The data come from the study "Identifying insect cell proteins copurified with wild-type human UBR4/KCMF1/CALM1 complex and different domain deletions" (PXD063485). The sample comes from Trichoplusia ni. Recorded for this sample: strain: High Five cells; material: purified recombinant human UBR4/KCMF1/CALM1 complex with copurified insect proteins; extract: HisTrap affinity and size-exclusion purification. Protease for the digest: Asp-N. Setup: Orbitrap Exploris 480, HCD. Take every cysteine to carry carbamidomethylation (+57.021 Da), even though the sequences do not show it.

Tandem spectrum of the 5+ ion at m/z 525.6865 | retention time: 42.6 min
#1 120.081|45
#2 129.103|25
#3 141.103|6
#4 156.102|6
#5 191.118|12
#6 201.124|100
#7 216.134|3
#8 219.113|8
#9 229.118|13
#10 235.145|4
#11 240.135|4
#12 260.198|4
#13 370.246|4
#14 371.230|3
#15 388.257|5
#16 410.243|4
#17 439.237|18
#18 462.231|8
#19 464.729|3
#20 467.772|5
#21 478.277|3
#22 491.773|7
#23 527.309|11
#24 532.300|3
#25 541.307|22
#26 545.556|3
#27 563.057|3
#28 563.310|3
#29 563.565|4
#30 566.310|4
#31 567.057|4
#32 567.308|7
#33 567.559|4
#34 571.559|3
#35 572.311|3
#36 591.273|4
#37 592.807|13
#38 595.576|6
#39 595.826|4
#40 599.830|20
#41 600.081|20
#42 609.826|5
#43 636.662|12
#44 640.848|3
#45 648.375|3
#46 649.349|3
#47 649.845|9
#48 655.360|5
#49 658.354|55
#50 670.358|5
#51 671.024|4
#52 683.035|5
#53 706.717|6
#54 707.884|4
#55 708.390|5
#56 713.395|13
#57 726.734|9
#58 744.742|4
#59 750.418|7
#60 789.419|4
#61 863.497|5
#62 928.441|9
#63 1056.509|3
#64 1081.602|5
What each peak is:
| m/z | ion |
|---|---|
| 120.081 | immonium F |
| 191.118 | internal-FA-CO |
| 201.124 | a2 |
| 216.134 | internal-SK |
| 219.113 | internal-FA |
| 229.118 | b2 |
| 260.198 | y2 |
| 370.246 | y3-H2O |
| 371.230 | y3-NH3 |
| 388.257 | y3 |
| 439.237 | y11^3+ |
| 566.310 | y9^2+ |
| 572.311 | y5-H2O |
| 609.826 | y10^2+ |
| 649.349 | y11-H2O^2+ |
| 649.845 | y11-NH3^2+ |
| 655.360 | b11^2+ |
| 658.354 | y11^2+ |
| 707.884 | y12^2+ |
| 708.390 | y12^2+ 13C |
| 726.734 | y18^3+ |
| 750.418 | y19^3+ |
| 789.419 | y13^2+ |
Suggested sequence: DIFASKKEKYVPSEQRKSDQKL (prob. 90%)
PTMs: none
Elemental formula: C116H190N32O37
Theoretical neutral mass: 2623.3970 Da
Share of listed intensity explained: 53%
Cleavages seen: 10 of 21
Organism: Trichoplusia ni
Neutral mass: 2623.396 Da